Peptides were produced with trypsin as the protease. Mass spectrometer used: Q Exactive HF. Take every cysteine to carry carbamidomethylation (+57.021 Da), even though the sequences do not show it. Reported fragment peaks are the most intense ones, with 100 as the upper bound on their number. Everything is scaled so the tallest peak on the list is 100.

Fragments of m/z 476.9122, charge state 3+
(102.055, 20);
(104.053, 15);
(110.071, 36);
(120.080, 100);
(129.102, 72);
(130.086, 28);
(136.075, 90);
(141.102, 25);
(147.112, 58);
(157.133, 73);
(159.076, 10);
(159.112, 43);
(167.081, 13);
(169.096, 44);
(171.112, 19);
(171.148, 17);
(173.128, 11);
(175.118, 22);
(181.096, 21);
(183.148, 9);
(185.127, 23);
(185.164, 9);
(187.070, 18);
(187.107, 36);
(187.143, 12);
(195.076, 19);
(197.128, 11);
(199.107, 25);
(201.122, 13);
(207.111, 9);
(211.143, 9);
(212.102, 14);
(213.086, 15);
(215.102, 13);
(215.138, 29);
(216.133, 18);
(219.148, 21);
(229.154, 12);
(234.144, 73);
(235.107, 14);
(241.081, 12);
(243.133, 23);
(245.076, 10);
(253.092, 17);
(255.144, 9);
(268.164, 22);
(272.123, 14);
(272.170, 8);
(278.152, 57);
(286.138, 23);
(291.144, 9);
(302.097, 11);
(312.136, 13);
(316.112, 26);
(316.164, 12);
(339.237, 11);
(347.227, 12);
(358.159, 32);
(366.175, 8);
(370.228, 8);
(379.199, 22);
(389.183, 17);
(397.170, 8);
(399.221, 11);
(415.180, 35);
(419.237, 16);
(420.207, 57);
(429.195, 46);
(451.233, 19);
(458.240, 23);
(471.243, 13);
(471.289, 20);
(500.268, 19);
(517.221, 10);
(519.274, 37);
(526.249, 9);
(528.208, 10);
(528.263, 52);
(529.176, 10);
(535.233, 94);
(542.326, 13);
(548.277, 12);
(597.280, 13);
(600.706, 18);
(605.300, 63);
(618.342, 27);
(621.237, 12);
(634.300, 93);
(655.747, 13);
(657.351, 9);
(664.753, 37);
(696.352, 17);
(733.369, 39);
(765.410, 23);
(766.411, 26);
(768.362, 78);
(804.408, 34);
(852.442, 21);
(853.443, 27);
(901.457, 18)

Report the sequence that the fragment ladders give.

Precursor at m/z 476.9122 and 3+, hence neutral mass 1427.715 Da.

y ladder, starting at 19.018 for water plus a proton, read from the C-terminus:
y1 147.112: +128.094 = K
y2 234.144: +87.032 = S
y(n) 420.207: +186.063 = a gap consistent with W, or A + D, or E + G
y(n) 535.233: +115.026 = D
y(n) 634.300: +99.067 = V
y(n) 733.369: +99.069 = V
y(n) 804.408: +71.039 = A
y(n) 901.457: +97.049 = P
Remaining mass between the last y ion and MH+: 527.27 = a gap (residues unknown)

The b ladder begins at 1.007 (a proton) and is read from the N-terminus:
b2 243.133: +242.126 = a gap consistent with E + L/I, or K + N
b3 358.159: +115.026 = D
b4 429.195: +71.036 = A
b5 528.263: +99.068 = V
b7 696.352: +168.089 = a gap consistent with A + P

So far the sequence reads [242.126]DAVPAVVD[186.063]SK, with masses in place of the unread parts.

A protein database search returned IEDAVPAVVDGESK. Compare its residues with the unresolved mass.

Gap 242.126 -> IE (242.127)
Gap 186.063 -> GE (186.064)
Its calculated mass is 1427.714 Da, and the precursor gives 1427.715.

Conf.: 99%
Peak annotations: 102.055 is Imm-E; 129.102 is y1-H2O+; 130.086 is y1-NH3+; 147.112 is y1+; 215.138 is a2+; 216.133 is y2-H2O+; 234.144 is y2+; 243.133 is b2+; 268.164 is int. AVP; 272.123 is int. VDG; 286.138 is int. DAV; 302.097 is int. DGE; 316.112 is int. EDA; 358.159 is b3+; 415.180 is int. EDAV; 420.207 is y4+; 429.195 is b4+; 451.233 is y9++; 500.268 is a5+; 517.221 is y5-H2O+; 528.263 is b5+; 535.233 is y5+; 634.300 is y6+; 696.352 is b7+; 733.369 is y7+; 804.408 is y8+; 901.457 is y9+